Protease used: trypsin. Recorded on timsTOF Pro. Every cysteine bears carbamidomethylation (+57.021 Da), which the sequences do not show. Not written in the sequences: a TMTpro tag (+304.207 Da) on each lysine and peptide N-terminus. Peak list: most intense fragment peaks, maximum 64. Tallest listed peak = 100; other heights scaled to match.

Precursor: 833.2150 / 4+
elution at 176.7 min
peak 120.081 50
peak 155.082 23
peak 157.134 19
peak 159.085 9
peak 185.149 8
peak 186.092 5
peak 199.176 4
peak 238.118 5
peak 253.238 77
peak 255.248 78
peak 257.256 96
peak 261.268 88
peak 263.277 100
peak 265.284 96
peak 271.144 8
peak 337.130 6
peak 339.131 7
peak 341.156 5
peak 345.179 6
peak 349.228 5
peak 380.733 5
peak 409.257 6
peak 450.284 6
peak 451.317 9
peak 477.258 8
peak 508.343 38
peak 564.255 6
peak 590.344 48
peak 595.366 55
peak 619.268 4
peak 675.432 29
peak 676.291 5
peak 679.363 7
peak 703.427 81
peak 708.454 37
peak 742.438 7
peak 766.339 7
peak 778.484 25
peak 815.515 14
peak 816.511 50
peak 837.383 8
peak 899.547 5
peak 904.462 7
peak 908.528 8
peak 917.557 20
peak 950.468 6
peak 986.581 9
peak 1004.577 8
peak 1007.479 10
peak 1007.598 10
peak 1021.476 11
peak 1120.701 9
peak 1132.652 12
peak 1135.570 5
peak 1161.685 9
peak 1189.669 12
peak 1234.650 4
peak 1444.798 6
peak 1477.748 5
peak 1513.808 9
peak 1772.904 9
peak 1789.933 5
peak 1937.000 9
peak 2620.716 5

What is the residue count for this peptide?
27 residues in total.

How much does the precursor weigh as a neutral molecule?
Applying (m/z − 1.00728) × 4 yields 3328.831 Da.

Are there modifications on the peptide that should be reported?
No reportable modification.

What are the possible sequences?
DGLILTSQGPGTSFEFALAIVEALSGK
Probability correct: 99%
Other candidates: none

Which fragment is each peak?
120.081  imm. F
451.317  y1+
477.258  b2+
508.343  y2+
590.344  b3+
595.366  y3+
619.268  internal-PGTSFE
675.432  a4+
703.427  b4+
708.454  y4+
816.511  b5+
899.547  b6-H2O+
908.528  y6+
917.557  b6+
986.581  b7-H2O+
1004.577  b7+
1007.598  y7+
1120.701  y8+
1132.652  b8+
1189.669  b9+
1444.798  b12+
1513.808  b13-H2O+
1789.933  b15-H2O+
1937.000  b16-H2O+